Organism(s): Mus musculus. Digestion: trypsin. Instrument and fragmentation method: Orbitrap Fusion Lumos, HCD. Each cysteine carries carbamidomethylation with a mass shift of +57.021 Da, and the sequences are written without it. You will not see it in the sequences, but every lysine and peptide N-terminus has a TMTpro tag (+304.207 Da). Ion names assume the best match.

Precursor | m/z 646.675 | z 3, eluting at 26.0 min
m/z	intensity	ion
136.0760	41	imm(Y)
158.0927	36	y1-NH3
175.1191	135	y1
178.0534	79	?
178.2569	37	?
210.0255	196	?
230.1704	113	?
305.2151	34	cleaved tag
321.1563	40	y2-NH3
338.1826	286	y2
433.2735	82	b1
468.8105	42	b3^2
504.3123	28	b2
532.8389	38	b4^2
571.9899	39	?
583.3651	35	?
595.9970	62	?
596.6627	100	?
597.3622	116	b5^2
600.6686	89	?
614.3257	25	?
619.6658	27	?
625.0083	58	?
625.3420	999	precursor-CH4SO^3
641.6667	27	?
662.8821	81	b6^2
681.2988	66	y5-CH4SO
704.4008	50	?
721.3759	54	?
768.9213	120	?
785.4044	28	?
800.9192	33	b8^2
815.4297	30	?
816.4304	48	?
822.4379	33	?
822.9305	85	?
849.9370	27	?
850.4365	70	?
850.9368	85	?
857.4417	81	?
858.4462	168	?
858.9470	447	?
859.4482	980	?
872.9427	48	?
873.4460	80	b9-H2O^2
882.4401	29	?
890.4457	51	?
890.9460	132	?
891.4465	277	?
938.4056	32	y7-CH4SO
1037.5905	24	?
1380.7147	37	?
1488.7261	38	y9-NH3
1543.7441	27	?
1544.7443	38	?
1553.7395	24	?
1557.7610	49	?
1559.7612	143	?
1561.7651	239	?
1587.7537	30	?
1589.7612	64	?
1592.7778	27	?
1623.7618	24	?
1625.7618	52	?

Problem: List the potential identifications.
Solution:
1) QAKQEMM[Oxidation]EYR - probable, 85%
2) QAKQEM[Oxidation]MEYR - unlikely, 15%

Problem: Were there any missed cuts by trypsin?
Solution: Number missed: 1, directly after K3.

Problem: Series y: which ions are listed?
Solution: y1 and y2.

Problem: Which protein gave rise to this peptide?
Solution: Desmin (Des, P31001), residues 315 to 324.